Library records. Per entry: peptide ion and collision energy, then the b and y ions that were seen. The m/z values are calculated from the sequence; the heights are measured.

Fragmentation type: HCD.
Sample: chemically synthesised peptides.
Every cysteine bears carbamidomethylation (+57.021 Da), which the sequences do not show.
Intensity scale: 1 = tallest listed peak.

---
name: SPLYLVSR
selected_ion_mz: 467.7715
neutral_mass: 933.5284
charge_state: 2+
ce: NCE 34
moz: [637.367, 175.119, 750.451, 474.303, 185.092, 361.219, 298.176, 424.255, 262.151, 847.504, 760.424, 461.239]
RelativeIntensity: [1.00, 0.67, 0.65, 0.49, 0.31, 0.19, 0.16, 0.08, 0.06, 0.04, 0.02, 0.02]
ann: ["y5", "y1", "y6", "y4", "b2", "y3", "b3", "y7 2+", "y2", "y7", "b7", "b4"]

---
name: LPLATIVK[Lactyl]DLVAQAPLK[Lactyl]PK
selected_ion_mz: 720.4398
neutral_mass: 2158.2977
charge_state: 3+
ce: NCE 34
moz: [1023.608, 1023.614, 1023.620, 654.419, 924.551, 725.456, 708.465, 244.166, 853.514, 444.282, 609.397, 1136.693, 1136.704, 496.313, 327.713, 211.144, 147.113, 512.308, 512.313, 454.794, 568.850, 568.856, 557.366, 908.582, 395.265]
RelativeIntensity: [1.00, 1.00, 1.00, 0.81, 0.42, 0.32, 0.32, 0.27, 0.25, 0.22, 0.22, 0.18, 0.18, 0.16, 0.12, 0.11, 0.10, 0.09, 0.09, 0.09, 0.07, 0.07, 0.06, 0.06, 0.06]
ann: ["b9", "y18 2+", "y9", "y5", "y8", "y6", "b7", "y2", "y7", "y3", "b6", "b10", "y10", "b5", "y5 2+", "b2", "y1", "b9 2+", "y9 2+", "b8 2+", "b10 2+", "y10 2+", "y4", "b8", "b4"]

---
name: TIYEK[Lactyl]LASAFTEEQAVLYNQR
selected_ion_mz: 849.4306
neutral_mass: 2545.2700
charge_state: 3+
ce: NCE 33
moz: [693.368, 792.436, 580.284, 863.473, 417.220, 991.532, 175.119, 215.139, 1120.575, 1350.665, 1249.617, 707.361, 303.178, 891.482, 820.445, 496.270, 1049.551, 378.202, 507.245, 1196.620, 1497.733, 778.380, 1297.667, 978.514, 1065.536, 1655.802, 354.184]
RelativeIntensity: [1.00, 0.86, 0.86, 0.74, 0.39, 0.34, 0.26, 0.23, 0.22, 0.16, 0.13, 0.13, 0.12, 0.11, 0.11, 0.07, 0.06, 0.06, 0.04, 0.04, 0.04, 0.04, 0.03, 0.02, 0.02, 0.02, 0.02]
ann: ["y5", "y6", "y4", "y7", "y3", "y8", "y1", "b2", "y9", "y11", "y10", "b5", "y2", "b7", "b6", "y8 2+", "b9", "b3", "b4", "b10", "y12", "b13 2+", "b11", "b8", "b18 2+", "y14", "b5 2+"]

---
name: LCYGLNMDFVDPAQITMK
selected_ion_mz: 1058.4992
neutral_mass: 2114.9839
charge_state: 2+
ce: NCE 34
moz: [788.433, 274.122, 492.285, 379.201, 903.460, 1264.624, 1002.529, 1149.597, 494.207, 147.113, 278.153, 620.344, 1509.708, 1395.665, 691.381, 852.374, 721.334]
RelativeIntensity: [1.00, 0.39, 0.21, 0.21, 0.20, 0.16, 0.14, 0.13, 0.13, 0.13, 0.12, 0.10, 0.09, 0.08, 0.05, 0.03, 0.03]
ann: ["y7", "b2", "y4", "y3", "y8", "y11", "y9", "y10", "b4", "y1", "y2", "y5", "y13", "y12", "y6", "b7", "b6"]

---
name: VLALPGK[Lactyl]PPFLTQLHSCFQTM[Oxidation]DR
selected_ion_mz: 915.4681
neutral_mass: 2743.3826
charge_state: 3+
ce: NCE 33
moz: [284.197, 213.160, 175.119, 1104.088, 599.242]
RelativeIntensity: [1.00, 0.83, 0.32, 0.09, 0.07]
ann: ["b3", "b2", "y1", "b19 2+", "y9 2+"]

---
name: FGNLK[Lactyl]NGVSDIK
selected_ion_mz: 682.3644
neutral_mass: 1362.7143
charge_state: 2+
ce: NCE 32
moz: [732.389, 319.140, 932.505, 260.197, 618.346, 147.113, 462.256, 205.097, 432.224, 1045.589, 375.224, 1216.653, 523.298, 1104.532, 1159.632, 561.324, 632.340, 902.473, 466.756, 608.830, 580.320, 402.206, 746.383, 803.405]
RelativeIntensity: [1.00, 0.95, 0.62, 0.52, 0.50, 0.41, 0.32, 0.29, 0.20, 0.19, 0.14, 0.13, 0.09, 0.08, 0.07, 0.06, 0.05, 0.03, 0.03, 0.02, 0.02, 0.02, 0.01, 0.01]
ann: ["y7", "b3", "y8", "y2", "y6", "y1", "y4", "b2", "b4", "y9", "y3", "y11", "y9 2+", "b10", "y10", "y5", "b5", "b8", "y8 2+", "y11 2+", "y10 2+", "b7 2+", "b6", "b7"]

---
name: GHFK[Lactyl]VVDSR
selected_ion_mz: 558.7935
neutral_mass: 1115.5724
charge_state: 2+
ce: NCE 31
moz: [262.151, 195.088, 922.499, 775.431, 342.156, 175.119, 575.315, 476.246, 542.272, 855.436, 641.341, 530.283, 377.178, 321.174, 740.409, 461.753]
RelativeIntensity: [1.00, 0.98, 0.68, 0.37, 0.24, 0.22, 0.18, 0.15, 0.13, 0.11, 0.11, 0.08, 0.04, 0.03, 0.02, 0.01]
ann: ["y2", "b2", "y7", "y6", "b3", "y1", "y5", "y4", "b4", "b7", "b5", "y8 2+", "y3", "b5 2+", "b6", "y7 2+"]

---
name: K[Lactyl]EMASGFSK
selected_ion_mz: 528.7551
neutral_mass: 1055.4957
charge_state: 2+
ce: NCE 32
moz: [727.344, 330.166, 596.304, 147.113, 856.387, 234.145, 525.267, 461.206, 438.235, 381.213, 532.244, 364.176, 676.297, 298.656, 823.365]
RelativeIntensity: [1.00, 0.65, 0.57, 0.48, 0.43, 0.38, 0.29, 0.22, 0.18, 0.16, 0.05, 0.04, 0.03, 0.03, 0.02]
ann: ["y7", "b2", "y6", "y1", "y8", "y2", "y5", "b3", "y4", "y3", "b4", "y7 2+", "b6", "y6 2+", "b7"]

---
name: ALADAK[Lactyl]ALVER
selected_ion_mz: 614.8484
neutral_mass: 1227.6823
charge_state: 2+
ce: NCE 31
moz: [185.128, 587.351, 1044.568, 973.531, 787.467, 516.314, 175.119, 858.504, 304.162, 403.230, 256.166, 429.756, 442.230, 371.193, 642.346, 394.237, 713.383, 522.788, 487.269, 294.179, 1054.578, 1157.652]
RelativeIntensity: [1.00, 0.81, 0.79, 0.58, 0.37, 0.36, 0.32, 0.28, 0.18, 0.16, 0.12, 0.12, 0.10, 0.09, 0.09, 0.06, 0.04, 0.03, 0.03, 0.02, 0.02, 0.01]
ann: ["b2", "y5", "y9", "y8", "y6", "y4", "y1", "y7", "y2", "y3", "b3", "y7 2+", "b5", "b4", "b6", "y6 2+", "b7", "y9 2+", "y8 2+", "y5 2+", "b10", "y10"]

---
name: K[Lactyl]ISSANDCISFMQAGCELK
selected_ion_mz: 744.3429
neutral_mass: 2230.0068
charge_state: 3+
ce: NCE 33
moz: [201.123, 147.113, 779.839, 260.197, 314.207]
RelativeIntensity: [1.00, 0.65, 0.54, 0.22, 0.19]
ann: ["b3 2+", "y1", "y13 2+", "y2", "b2"]

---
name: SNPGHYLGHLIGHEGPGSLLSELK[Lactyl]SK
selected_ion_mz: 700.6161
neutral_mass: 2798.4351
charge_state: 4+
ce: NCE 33
moz: [763.420, 876.504, 547.345, 202.082, 434.261, 676.388, 147.113, 1287.715, 234.145, 905.935, 482.225, 962.477, 1016.047, 769.363, 538.767]
RelativeIntensity: [1.00, 0.39, 0.34, 0.32, 0.30, 0.24, 0.21, 0.19, 0.13, 0.12, 0.11, 0.10, 0.09, 0.08, 0.07]
ann: ["y6", "y7", "y4", "b2", "y3", "y5", "y1", "y12", "y2", "b18 2+", "b9 2+", "b19 2+", "y19 2+", "b7", "b10 2+"]